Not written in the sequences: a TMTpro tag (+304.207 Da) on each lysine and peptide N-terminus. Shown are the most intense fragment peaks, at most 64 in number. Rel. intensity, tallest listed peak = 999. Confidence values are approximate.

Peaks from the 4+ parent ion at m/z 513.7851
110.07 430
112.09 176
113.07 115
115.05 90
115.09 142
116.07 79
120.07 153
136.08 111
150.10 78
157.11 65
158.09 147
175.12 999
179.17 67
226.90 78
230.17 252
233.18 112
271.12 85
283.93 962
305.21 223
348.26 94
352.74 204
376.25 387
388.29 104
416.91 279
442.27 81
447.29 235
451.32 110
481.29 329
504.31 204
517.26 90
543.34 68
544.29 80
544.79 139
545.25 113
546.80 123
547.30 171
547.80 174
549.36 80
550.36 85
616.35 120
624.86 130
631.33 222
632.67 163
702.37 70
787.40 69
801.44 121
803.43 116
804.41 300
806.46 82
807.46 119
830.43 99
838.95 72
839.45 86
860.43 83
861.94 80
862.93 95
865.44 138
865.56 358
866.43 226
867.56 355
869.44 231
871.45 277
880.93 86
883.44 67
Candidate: AAGQGDMRQEPKR
Estimated probability: 99%
Mods: only the fixed ones
Explained intensity: 40%
Bond coverage: 7 of 12
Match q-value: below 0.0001
Protein: High mobility group nucleosome-binding domain-containing protein 5 (HMGN5, P82970)
Order not shown by the fragments: Q4-D6, M7-R8, Q9-E10, P11-K12
Fragment matches: immonium R-NH3 (112.09) | y1-H2O+ (157.11) | y1-NH3+ (158.09) | y1+ (175.12) | whole tag (305.21) | a1+ (348.26) | y3++ (352.74) | b1+ (376.25) | y7+++ (416.91) | b2+ (447.29) | y5++ (481.29) | b3+ (504.31) | int(MRQE) (545.25) | y7-NH3++ (616.35) | y7++ (624.86) | y9-NH3++ (702.37) | b6-NH3+ (787.40) | y11++ (803.43) | b6+ (804.41) | y12-NH3++ (830.43) | y12++ (838.95) | y12++ isotope (839.45)

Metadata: Species: Homo sapiens. The sample: strain: LNCaP; material: nuclear lysate. Proteins were digested with trypsin. Fragmentation: HCD; instrument: Orbitrap Exploris 480.